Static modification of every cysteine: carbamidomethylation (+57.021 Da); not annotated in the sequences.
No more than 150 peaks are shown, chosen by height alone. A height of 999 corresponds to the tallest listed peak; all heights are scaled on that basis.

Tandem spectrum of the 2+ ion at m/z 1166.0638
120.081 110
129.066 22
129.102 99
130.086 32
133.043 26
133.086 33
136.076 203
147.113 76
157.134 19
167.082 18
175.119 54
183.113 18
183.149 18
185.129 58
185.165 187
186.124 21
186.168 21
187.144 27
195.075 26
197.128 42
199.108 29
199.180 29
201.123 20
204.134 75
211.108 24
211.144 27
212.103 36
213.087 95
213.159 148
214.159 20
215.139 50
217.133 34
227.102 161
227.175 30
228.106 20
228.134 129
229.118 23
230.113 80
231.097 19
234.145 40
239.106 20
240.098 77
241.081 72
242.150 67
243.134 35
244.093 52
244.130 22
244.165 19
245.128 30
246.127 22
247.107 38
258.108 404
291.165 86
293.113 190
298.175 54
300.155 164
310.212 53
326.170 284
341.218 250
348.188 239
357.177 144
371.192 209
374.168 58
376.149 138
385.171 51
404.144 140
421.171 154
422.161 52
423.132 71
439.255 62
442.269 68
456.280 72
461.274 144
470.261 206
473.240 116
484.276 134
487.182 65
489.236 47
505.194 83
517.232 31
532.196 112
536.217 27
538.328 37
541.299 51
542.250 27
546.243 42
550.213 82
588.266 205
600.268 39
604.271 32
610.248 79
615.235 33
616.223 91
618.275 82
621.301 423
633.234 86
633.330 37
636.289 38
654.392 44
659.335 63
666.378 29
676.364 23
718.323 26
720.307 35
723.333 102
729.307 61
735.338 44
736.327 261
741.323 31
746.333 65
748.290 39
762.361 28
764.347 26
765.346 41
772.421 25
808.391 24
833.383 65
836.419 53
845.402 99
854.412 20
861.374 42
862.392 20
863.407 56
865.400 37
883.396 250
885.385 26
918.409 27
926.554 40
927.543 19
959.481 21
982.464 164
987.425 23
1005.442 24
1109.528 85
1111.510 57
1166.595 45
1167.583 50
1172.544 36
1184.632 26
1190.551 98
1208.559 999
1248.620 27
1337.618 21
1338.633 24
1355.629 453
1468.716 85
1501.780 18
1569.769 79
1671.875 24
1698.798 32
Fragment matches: y1 +K at 147.113 | y2 +G at 204.134 | y3 +S at 291.165 | y4 +G at 348.188 | y5 +L at 461.274 | y6 +C at 621.301 | y7 +D at 736.327 | y8 +F at 883.396 | y9 +V at 982.464 | y10 +E at 1111.510 | y11 +P at 1208.559 | y12 +F at 1355.629 | y13 +L at 1468.716 | y14 +T at 1569.769 | y15 +E at 1698.798 | y19²⁺ at 1109.528 | b2 +LV at 213.159 | b3 +Q at 341.218 | b4 +E at 470.261 | b5 +Y at 633.330 | b6 +E at 762.361 | b7 +T at 863.407 | y1-H2O at 129.102 | y1-NH3 at 130.086 | y2-H2O at 186.124 | y6-NH3 at 604.271 | y7-H2O at 718.323 | y11-H2O at 1190.551 | y12-H2O at 1337.618 | b7-H2O at 845.402 | b8-NH3 at 959.481 | a2 at 185.165 | a4 at 442.269 | int(TL-CO) at 187.144 | int(TL-H2O) at 197.128 | int(PE-CO) at 199.108 | int(EV-CO) at 201.123 | int(EV-H2O) at 211.108 | int(ET-H2O) at 213.087 | int(TL) at 215.139 | int(FP-CO) at 217.133 | int(PE) at 227.102 | int(VQ) at 228.134 | int(EV) at 229.118 | int(QE-CO) at 230.113 | int(ET) at 231.097 | int(QE-H2O) at 240.098 | int(FP) at 245.128 | int(QE) at 258.108 | int(EY) at 293.113 | int(PEV) at 326.170 | int(VQE) at 357.177 | int(FPE) at 374.168 | int(QEY) at 421.171 | int(FDC) at 423.132 | int(FPEV) at 473.240 | int(FDCL) at 536.217 | int(QEYE) at 550.213 | int(PEVFD) at 588.266 | imm. F at 120.081 | imm. C(cam) at 133.043 | imm. Y at 136.076 | a2 iso1 at 186.168 | int(PE) iso1 at 228.106 | y12-H2O iso1 at 1338.633
Putative IDs:
- LVQEYETLFPEVFDCLGSGK [near certain]
Mods: only the fixed ones; Molecular formula: C106H159N23O34S; Mass error: -0.4 ppm; Matched intensity: 66%; Bond coverage: 19 of 19; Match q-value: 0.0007; Observed mass: 2330.113 Da

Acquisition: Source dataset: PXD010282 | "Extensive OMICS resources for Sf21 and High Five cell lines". The study's record names Spodoptera frugiperda and Trichoplusia ni. Recorded for this sample: strain: Sf21; material: cells; extract: tryptic peptides, high pH reversed-phase prefractionated; method: MaxQuant Andromeda peak list, HCD FTMS. Protease for the digest: trypsin. Multiply charged fragments may be listed at their singly charged m/z, since the data were charge-deconvoluted.